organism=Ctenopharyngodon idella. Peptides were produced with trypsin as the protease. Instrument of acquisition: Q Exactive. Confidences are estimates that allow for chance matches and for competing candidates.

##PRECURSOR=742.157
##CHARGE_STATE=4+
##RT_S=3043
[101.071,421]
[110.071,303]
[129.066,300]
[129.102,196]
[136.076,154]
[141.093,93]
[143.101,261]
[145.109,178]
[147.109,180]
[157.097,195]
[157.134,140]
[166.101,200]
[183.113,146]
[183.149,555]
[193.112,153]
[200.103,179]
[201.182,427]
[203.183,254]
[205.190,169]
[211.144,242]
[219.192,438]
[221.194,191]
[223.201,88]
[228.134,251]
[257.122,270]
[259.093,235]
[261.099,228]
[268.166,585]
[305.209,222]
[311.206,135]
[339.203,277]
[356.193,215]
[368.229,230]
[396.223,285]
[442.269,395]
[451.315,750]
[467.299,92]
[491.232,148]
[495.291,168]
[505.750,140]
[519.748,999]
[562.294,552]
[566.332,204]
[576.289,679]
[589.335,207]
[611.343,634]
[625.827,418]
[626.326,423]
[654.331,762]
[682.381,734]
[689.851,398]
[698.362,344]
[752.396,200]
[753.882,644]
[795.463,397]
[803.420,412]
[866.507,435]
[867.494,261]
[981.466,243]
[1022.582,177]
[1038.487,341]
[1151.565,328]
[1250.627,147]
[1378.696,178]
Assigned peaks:
- y1 +K(itraq8), 451.315
- y2 +C(cam), 611.343
- y3 +A, 682.381
- y4 +L, 795.463
- y5 +A, 866.507
- y7 +GV, 1022.582
- b1 +(itraq8)-H, 442.269
- b2 +F, 589.335
- b3 +Y, 752.396
- b6 +GGN(deam), 981.466
- b6²⁺, 491.232
- b7 +G, 1038.487
- b7²⁺, 519.748
- b8 +I, 1151.565
- b8²⁺, 576.289
- b9 +V, 1250.627
- b9²⁺, 625.827
- b10²⁺ +G, 654.331
- b11 +A, 1378.696
- b11²⁺, 689.851
- b12²⁺ +Q, 753.882
- b13²⁺ +V, 803.420
- int(GA), 129.066
- int(VG-CO), 129.102
- int(VG), 157.097
- int(PL-CO), 183.149
- int(AQ), 200.103
- int(PL), 211.144
- int(QV), 228.134
- int(GAQ), 257.122
- int(PLG), 268.166
- int(PLGA), 339.203
- int(AQVP), 396.223
- int(PLGAGV), 495.291
- immonium Q, 101.071
- immonium H, 110.071
- immonium Y, 136.076
- whole tag, 305.209
- b9²⁺ iso1, 626.326
Call: (itraq8)-HFYGGN(deam)GIVGAQVPLGAGVALAC(cam)K(itraq8) - highly likely, 95%
Theoretical neutral mass: 2964.6105 Da | Backbone bonds with an ion: 17 of 23 | Protein match: Pyruvate dehydrogenase E1 component subunit alpha (PDHA1, A0A142G5I5) | Location: 162-185 | Species: Ctenopharyngodon idella | Observed mass: 2964.599 Da | Stretches of unproven order: G4-N6, P14-A17, G18-V19